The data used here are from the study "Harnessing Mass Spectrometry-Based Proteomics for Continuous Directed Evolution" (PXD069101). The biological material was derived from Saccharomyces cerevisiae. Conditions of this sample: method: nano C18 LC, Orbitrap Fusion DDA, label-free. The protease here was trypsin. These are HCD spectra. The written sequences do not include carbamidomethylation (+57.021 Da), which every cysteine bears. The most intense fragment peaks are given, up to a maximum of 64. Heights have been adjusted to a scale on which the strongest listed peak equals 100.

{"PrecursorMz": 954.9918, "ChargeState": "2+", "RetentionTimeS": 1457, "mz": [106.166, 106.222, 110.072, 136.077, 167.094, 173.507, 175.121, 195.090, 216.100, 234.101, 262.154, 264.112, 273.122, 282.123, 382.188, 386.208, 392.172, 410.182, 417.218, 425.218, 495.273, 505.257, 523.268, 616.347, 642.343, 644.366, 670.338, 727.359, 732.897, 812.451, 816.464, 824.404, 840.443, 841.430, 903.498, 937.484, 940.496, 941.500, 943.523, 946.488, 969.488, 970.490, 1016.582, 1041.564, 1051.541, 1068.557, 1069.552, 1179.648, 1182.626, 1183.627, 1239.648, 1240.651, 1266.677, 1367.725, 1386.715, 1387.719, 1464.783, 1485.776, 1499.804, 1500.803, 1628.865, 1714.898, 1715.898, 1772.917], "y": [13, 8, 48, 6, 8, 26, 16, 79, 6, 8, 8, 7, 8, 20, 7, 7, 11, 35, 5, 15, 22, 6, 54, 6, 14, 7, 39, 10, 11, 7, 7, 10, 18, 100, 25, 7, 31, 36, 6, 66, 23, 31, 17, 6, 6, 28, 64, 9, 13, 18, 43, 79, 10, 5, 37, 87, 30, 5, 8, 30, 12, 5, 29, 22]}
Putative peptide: HGSQLFGLEVPGYVYSR
Probability: 0.99
Modified residues: none
Formula: C88H129N23O25
Calculated monoisotopic mass: 1907.9530 Da
Precursor mass error: +8.4 ppm
Matched intensity: 65%
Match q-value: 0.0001
Protein: Homocysteine/cysteine synthase (MET17, P06106)
Organism: Saccharomyces cerevisiae
Order not shown by the fragments: H1-G2, P11-V14
Fragment assignments: y1 175.121, y2 262.154, y3 425.218, y7 841.430, y8 940.496, y9 1069.552, y10 1182.626, y11 1239.648, y12 1386.715, y13 1499.804, y15 1714.898, b2 195.090, b3 282.123, b4 410.182, b5 523.268, b6 670.338, b7 727.359, b8 840.443, b9 969.488, b10 1068.557, b3-H2O 264.112, b4-H2O 392.172, b5-H2O 505.257, a2 167.094, a4 382.188, a5 495.273, a6 642.343, a8 812.451, precursor-NH3²⁺ 946.488, int. SQ 216.100, int. GSQ 273.122, int. GSQL 386.208, int. VPGY 417.218, imm. H 110.072, imm. Y 136.077, y8 isotope 941.500, y10 isotope 1183.627